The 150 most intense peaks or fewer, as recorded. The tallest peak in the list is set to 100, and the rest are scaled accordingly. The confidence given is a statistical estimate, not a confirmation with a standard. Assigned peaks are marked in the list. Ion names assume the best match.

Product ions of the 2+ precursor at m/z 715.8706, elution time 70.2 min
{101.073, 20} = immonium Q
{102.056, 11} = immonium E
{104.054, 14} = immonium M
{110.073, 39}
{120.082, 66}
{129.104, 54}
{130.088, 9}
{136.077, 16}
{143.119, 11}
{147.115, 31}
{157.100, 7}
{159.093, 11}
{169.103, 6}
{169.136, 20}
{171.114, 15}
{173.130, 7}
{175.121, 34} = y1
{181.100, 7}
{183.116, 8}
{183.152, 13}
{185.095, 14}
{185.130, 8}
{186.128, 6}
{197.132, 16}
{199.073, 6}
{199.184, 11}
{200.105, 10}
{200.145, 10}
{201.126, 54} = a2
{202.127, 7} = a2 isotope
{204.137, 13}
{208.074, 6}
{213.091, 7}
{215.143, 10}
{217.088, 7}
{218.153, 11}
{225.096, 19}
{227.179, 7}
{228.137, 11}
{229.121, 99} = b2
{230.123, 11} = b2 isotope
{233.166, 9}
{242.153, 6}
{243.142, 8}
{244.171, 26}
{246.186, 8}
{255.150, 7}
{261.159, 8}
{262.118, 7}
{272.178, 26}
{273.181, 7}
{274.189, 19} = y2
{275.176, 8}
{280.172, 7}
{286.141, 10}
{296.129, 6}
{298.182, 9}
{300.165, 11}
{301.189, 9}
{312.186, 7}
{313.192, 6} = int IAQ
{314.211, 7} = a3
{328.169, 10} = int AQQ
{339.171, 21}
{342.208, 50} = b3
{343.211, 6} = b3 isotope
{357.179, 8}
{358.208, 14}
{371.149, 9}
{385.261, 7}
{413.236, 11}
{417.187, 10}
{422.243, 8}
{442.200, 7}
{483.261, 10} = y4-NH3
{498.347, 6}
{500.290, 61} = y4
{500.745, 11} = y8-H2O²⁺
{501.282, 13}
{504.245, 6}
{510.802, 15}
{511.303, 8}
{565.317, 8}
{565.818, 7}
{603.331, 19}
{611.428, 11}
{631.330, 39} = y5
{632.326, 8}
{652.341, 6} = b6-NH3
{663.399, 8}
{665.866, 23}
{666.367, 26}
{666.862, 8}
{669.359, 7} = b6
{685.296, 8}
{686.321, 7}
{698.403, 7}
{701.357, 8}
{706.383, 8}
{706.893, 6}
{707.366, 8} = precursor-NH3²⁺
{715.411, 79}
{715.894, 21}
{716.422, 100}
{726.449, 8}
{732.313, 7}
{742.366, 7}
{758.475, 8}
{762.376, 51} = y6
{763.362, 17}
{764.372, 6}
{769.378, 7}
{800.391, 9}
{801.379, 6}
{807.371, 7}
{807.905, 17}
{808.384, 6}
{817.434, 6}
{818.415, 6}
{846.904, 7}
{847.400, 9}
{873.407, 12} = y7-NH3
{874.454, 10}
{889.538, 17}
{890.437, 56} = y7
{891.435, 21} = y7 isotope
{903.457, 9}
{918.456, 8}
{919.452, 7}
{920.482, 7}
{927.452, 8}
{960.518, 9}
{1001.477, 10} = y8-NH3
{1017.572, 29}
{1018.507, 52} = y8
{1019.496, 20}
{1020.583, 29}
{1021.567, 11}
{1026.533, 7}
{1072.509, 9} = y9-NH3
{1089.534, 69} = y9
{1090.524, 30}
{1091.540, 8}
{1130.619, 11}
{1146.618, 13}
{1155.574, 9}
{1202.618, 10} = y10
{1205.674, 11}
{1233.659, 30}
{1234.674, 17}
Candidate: DLIAQQMMPEVR (high, 99%)
Calculated monoisotopic mass: 1429.7058 Da; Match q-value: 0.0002; Measured neutral mass: 1429.727 Da; Cleavage: one end was not made by the enzyme

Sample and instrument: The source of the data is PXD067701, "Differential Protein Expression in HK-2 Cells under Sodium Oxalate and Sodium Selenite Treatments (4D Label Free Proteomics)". Derived from Homo sapiens. Recorded for this sample: strain: HK-2; material: cells; treatment: sodium oxalate. The protein sample was treated with trypsin for digestion. Spectra were acquired by HCD fragmentation; the instrument was Q Exactive.